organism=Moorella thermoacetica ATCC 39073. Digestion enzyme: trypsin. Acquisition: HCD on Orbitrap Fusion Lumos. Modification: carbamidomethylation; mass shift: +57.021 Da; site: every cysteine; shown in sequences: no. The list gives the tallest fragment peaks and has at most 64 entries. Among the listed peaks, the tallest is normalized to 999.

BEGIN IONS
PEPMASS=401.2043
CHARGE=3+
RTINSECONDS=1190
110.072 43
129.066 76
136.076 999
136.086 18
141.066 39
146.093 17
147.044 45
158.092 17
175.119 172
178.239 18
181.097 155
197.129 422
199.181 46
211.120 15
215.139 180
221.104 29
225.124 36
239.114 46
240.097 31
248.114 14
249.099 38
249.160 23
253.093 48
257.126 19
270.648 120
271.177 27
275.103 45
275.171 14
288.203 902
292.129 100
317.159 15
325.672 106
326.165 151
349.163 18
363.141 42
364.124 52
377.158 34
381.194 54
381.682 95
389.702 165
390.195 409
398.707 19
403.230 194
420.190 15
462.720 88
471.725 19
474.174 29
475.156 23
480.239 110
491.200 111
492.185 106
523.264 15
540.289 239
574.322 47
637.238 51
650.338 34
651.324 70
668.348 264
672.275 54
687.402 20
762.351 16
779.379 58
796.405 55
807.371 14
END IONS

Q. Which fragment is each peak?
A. immonium Y (136.076); y2 (288.203); y6-NH3(2+) (390.195); y5 (668.348); y4 (540.289); y3 (403.230); a2 (215.139); y1 (175.119); y6-H2O(2+) (389.702); y5-NH3(2+) (326.165); y4(2+) (270.648); y7(2+) (480.239); y5-H2O(2+) (325.672); internal YQ (292.129); y5-NH3 (651.324); y6-NH3 (779.379); y6 (796.405); internal HD (253.093); immonium H (110.072); b2-H2O (225.124); y5-H2O (650.338); y2-NH3 (271.177); y6(2+) (398.707); internal QQ (257.126); y7-NH3(2+) (471.725); y1-NH3 (158.092); internal YQQ (420.190); y4-NH3 (523.264)

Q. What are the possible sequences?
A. ELYQQHDIR
Conf.: confident

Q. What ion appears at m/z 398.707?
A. The ion at m/z 398.707 is y6(2+), corresponding to the last 6 residues (QQHDIR), charge 2+.

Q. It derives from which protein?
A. glucose-6-phosphate isomerase (Moth_0508, Q2RL51), residues 63 to 71 (shared; other genes: 1).

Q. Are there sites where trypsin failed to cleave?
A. Missed sites: 0.

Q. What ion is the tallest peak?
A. The ion immonium Y gives the peak at m/z 136.076; it corresponds to the immonium ion of tyrosine.